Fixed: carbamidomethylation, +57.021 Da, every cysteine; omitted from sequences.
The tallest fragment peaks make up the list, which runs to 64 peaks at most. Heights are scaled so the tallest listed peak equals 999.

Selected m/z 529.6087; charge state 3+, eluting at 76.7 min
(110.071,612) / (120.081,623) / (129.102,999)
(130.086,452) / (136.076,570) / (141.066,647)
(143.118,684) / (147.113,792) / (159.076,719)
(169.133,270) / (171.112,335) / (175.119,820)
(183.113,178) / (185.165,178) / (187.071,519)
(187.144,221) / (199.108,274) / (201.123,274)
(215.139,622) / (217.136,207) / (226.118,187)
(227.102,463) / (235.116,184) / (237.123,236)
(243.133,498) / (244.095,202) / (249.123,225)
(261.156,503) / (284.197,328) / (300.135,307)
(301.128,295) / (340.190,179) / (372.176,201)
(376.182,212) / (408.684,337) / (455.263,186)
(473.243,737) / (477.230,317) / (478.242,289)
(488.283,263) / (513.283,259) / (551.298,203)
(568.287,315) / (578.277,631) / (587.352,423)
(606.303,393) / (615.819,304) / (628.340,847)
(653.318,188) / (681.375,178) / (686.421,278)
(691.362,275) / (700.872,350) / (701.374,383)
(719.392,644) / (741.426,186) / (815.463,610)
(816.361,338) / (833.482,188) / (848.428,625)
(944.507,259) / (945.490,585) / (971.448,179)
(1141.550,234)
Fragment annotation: 147.113 = y1 +K; 261.156 = y2 +N; 376.182 = y3 +D; 477.230 = y4 +T; 578.277 = y5 +T; 691.362 = y6 +L; 235.116 = b4++; 568.287 = b5 +V; 681.375 = b6 +L; 129.102 = y1-H2O; 130.086 = y1-NH3; 551.298 = y10-NH3++; 513.283 = internal HYVL; 110.071 = immonium H; 136.076 = immonium Y
Sequence: APHYVLSQLTTDNK (confidence 99%)
Modifications: none
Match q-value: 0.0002
From protein: Nuclear factor of activated T-cells 5 (Nfat5, Q9WV30)
Location: 232-245
Taxon: Mus musculus
Measured neutral mass: 1585.804 Da

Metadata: Sample: Mus musculus. The proteins underwent trypsin digestion. For these measurements the instrument was Orbitrap Exploris 480 and fragmentation was done by HCD.